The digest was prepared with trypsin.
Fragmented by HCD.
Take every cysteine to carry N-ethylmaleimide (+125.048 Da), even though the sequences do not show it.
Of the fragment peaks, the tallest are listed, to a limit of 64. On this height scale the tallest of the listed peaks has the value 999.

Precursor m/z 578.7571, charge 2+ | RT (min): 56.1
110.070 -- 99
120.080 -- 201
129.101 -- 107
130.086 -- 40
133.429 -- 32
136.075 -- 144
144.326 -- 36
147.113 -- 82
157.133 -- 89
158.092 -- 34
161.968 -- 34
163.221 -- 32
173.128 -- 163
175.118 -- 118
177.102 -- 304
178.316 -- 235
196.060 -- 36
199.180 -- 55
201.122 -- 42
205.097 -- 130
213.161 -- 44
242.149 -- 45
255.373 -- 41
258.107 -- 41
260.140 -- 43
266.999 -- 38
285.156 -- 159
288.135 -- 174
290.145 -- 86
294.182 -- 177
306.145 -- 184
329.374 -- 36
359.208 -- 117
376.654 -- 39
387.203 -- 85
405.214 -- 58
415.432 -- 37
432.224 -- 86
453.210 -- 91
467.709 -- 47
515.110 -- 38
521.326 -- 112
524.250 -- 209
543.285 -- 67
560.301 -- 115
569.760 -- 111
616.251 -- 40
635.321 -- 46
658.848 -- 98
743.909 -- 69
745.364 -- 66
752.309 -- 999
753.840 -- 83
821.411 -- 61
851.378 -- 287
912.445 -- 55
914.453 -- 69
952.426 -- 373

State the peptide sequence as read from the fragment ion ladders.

Taking the precursor at m/z 578.7571 with its charge of 2+, we get a neutral mass of 1155.500 Da.

y series, read from the C-terminus, starting from water plus a proton (19.018):
y1 175.118: +156.100 = R
y2 290.145: +115.027 = maybe D
y3 453.210: +163.065 = Y
y4 524.250: +71.040 = A
y5 752.309: +228.059 = C(+125.05)
y6 851.378: +99.069 = V
y7 952.426: +101.048 = T
Between the last y ion and the whole peptide (MH+): 204.08 = maybe F + G; order not shown

b ladder, read from the N-terminal end, beginning with a proton (1.007):
b2 205.097: +204.090 = maybe F + G; order not shown
b3 306.145: +101.048 = T
b4 405.214: +99.069 = V

Together the steps give (204.090 Da)TVCAY(115.027 Da)R, with each open stretch written as its mass.

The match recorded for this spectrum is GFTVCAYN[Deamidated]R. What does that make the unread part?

204.090 Da is GF, whose residues add up to 204.090.
115.027 Da is N[Deamidated], whose residues add up to 115.027.
Calculated mass 1155.502 Da; observed 1155.500 Da.

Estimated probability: 99%
Labelled peaks: [(120.080, "imm F"), (136.075, "imm Y"), (158.092, "y1-NH3"), (173.128, "int TV-CO"), (175.118, "y1"), (177.102, "a2"), (201.122, "int TV"), (205.097, "b2"), (288.135, "b3-H2O"), (290.145, "y2"), (306.145, "b3"), (376.654, "y5(2+)"), (387.203, "b4-H2O"), (405.214, "b4"), (453.210, "y3"), (467.709, "y7-H2O(2+)"), (524.250, "y4"), (569.760, "parent-H2O(2+)"), (752.309, "y5"), (851.378, "y6"), (952.426, "y7")]